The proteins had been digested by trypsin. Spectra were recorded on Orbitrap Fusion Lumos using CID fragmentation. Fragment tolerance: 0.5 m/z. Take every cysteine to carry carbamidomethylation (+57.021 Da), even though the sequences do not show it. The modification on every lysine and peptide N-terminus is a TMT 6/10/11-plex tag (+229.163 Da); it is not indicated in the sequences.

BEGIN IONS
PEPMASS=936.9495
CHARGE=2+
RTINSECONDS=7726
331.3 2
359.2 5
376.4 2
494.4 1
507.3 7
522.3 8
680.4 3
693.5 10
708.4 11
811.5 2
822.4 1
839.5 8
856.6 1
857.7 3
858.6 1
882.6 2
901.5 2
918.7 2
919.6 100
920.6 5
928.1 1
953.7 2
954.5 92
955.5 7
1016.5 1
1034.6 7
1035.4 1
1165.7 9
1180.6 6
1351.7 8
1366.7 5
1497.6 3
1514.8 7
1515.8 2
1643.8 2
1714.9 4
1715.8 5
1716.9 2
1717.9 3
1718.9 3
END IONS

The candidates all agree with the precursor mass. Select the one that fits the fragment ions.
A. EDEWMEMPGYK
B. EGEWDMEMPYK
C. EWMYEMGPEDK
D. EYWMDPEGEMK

D, which is EYWMDPEGEMK. How many b and y ions does each candidate match? 8 for A, 4 for B, 6 for C and 17 for D.

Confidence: 0.99
Annotation: y1 376.4 | y2 507.3 | y4 693.5 | y6 919.6 | y7 1034.6 | y8 1165.7 | y9 1351.7 | y10 1514.8 | b1 359.2 | b2 522.3 | b3 708.4 | b4 839.5 | b5 954.5 | b7 1180.6 | b9 1366.7 | y6-H2O 901.5 | y7-H2O 1016.5 | a1 331.3 | a2 494.4 | a3 680.4 | y6 M+1 920.6 | b5 M+1 955.5 | y10 M+1 1515.8